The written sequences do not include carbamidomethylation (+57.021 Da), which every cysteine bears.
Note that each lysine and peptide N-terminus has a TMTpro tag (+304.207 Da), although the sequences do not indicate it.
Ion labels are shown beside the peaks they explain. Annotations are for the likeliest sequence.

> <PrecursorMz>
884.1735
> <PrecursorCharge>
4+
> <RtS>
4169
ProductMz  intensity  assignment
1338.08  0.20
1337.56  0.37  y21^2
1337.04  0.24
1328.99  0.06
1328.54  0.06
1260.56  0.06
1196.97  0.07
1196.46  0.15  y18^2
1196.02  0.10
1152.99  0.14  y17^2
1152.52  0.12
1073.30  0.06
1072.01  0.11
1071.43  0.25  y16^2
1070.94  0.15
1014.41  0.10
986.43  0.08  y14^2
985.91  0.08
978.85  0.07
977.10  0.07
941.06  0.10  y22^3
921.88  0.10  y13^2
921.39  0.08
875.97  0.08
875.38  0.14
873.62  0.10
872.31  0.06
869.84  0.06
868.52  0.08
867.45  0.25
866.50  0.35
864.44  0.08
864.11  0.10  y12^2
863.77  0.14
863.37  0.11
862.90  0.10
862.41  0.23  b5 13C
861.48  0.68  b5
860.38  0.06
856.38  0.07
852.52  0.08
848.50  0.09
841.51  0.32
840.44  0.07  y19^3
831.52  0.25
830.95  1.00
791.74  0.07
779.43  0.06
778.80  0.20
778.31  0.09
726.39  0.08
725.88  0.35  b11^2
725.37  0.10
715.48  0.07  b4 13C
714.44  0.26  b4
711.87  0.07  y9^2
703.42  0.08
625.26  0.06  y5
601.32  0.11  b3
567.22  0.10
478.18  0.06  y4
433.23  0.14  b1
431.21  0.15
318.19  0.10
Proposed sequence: QPAIM[+15.9949]PGQSYGLEDGSCSYKDFSESR
Est. probability: 99%
Elemental formula: C139[13C]14H235N35[15N]4O52S2 | Calculated mass: 3532.6736 Da | Cleavages seen: 15 of 25 | From protein: Heterogeneous nuclear ribonucleoprotein L (HNRNPL, P14866) | Position in protein: 456-481 | Organism: Homo sapiens | Stretches of unproven order: P2-A3, P6-G7, G15-C17, S18-D21, S23-R26

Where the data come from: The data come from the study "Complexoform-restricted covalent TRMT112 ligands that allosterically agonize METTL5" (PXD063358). Sample origin: Homo sapiens. Experimental condition: strain: Ramos; material: cells; extract: streptavidin enrichment of probe-labelled proteins (protein-directed ABPP); method: TMT multiplex, MS3, Orbitrap; multiplexed conditions: DMSO or competitors FWG-1A, FWG-1B, FWG-2A, FWG-2B (50 µM, 3 h) followed by alkyne probes FWG-3A, FWG-3B, FWG-4A, FWG-4B (10 µM, 1 h); fraction: 07. Proteins were proteolysed with trypsin. The peptide ions were fragmented by CID. Fragments were measured at unit resolution, so match them within 0.5 m/z.